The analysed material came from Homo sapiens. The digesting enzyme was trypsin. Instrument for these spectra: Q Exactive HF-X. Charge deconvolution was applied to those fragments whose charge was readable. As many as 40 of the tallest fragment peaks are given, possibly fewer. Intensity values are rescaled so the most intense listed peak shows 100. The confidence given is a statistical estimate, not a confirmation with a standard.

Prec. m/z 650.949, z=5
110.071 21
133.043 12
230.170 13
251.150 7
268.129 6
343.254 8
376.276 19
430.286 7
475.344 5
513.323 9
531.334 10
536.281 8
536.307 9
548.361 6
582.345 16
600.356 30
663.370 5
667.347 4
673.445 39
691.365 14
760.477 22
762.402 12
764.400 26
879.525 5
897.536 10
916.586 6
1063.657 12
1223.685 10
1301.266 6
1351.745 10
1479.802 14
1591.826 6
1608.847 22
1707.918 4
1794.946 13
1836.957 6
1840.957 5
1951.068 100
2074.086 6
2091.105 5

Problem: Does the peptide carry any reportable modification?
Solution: Yes: a TMT 6/10/11-plex tag on the N-terminus, carbamidomethylation on C4 and a TMT 6/10/11-plex tag on K25.

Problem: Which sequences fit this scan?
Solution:
* [TMT6plex]-ISTC[Carbamidomethyl]APSTLHITQNTEQELHSPTVK[TMT6plex] 99%

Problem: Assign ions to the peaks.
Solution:
376.276: y1 +K[TMT6plex]
475.344: y2 +V
673.445: y4 +PT
760.477: y5 +S
897.536: y6 +H
1840.957: y14
2091.105: y16 +HI
343.254: b1 +[TMT6plex]-I
430.286: b2 +S
531.334: b3 +T
691.365: b4 +C[Carbamidomethyl]
762.402: b5 +A
879.525: y6-18
1479.802: y11-18
2074.086: y16-17
513.323: b3-18
1836.957: b15-18
663.370: a4
536.281: PSTLH internal
110.071: imm H
133.043: imm C(cam)
230.170: tag ion

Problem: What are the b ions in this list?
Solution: b1, b2, b3, b4 and b5.

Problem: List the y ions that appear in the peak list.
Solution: y1, y2, y4, y5, y6, y14 and y16.

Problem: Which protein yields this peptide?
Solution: Protein POF1B (POF1B, Q8WVV4), residues 103 to 127.

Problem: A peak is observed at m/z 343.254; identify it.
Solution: The annotation at m/z 343.254 is b1, which stands for the first residue (I), charge 1+.